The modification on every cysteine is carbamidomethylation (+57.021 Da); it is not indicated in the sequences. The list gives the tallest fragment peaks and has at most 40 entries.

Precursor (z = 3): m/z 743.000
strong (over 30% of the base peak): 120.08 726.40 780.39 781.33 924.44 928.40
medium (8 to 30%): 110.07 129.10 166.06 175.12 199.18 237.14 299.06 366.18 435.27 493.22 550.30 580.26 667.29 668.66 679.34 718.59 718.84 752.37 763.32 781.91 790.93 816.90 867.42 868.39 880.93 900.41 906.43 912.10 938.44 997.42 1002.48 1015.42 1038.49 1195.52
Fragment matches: 175.12 y1; 435.27 y3; 550.30 y4; 679.34 y5; 780.39 y6; 867.42 y7; 924.44 y8; 1038.49 y9; 493.22 b4; 580.26 b5; 667.29 b6; 781.33 b7; 928.40 b8; 906.43 y8-H2O; 1195.52 y11-NH3; 763.32 b7-H2O; 997.42 b9-H2O; 110.07 immonium H; 120.08 immonium F
Peptide: [-17.0265]-QLMHSSNFSSSNGSTEDLFR
Estimated confidence: confident, 99%
Modified residues: cyclisation to pyroglutamate on the N-terminus; Chemical formula: C93H139N27O35S; Theoretical neutral mass: 2225.9648 Da; Explained intensity: 50%; Backbone bonds with an ion: 13 of 19; From protein: Rab11 family-interacting protein 4 (RAB11FIP4, Q86YS3); Organism: Homo sapiens; Precursor neutral mass: 2225.978 Da; Order taken from the database: Q1-H4, L18-F19

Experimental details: Species: Homo sapiens. Protease used: trypsin. Fragmentation was carried out by HCD.